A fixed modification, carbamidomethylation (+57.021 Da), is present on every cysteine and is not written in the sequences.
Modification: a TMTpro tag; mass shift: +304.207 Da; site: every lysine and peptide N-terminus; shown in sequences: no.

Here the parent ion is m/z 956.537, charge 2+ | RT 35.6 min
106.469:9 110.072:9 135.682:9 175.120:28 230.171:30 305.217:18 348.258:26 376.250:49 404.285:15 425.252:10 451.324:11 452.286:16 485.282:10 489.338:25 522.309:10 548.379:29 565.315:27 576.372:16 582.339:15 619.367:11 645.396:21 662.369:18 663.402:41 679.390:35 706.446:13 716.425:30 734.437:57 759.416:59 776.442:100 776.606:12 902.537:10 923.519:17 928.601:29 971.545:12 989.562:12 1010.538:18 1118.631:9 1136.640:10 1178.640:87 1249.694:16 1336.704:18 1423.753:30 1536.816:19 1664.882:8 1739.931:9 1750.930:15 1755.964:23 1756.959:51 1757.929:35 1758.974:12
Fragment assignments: 175.12 y1, 305.22 tag ion, 348.26 a1, 376.25 b1, 485.28 y5, 489.34 b2, 548.38 a3, 565.32 y6-NH3, 576.37 b3, 582.34 y6, 645.40 b4-H2O, 662.37 y7-NH3, 663.40 b4, 679.39 y7, 706.45 a5, 716.43 b5-H2O, 734.44 b5, 759.42 y8-NH3, 776.44 y8, 902.54 b7, 923.52 y9, 971.55 b8-H2O, 989.56 b8, 1010.54 y10, 1118.63 b9-H2O, 1136.64 b9, 1178.64 y12, 1336.70 y14, 1423.75 y15, 1536.82 y16
Best candidate: ALSSAPASFPPPPAAAR [99%]
Mods: only the fixed ones
Elemental formula: C81[13C]7H139N21[15N]2O24
Matched intensity: 71%
Cleavages seen: 12 of 16
Observed mass: 1911.059 Da

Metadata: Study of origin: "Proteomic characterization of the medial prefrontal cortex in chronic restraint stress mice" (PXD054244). Sample: Mus musculus. Recorded for this sample: material: medial prefrontal cortex. The protease here was trypsin. Instrument of acquisition: Orbitrap Fusion Lumos.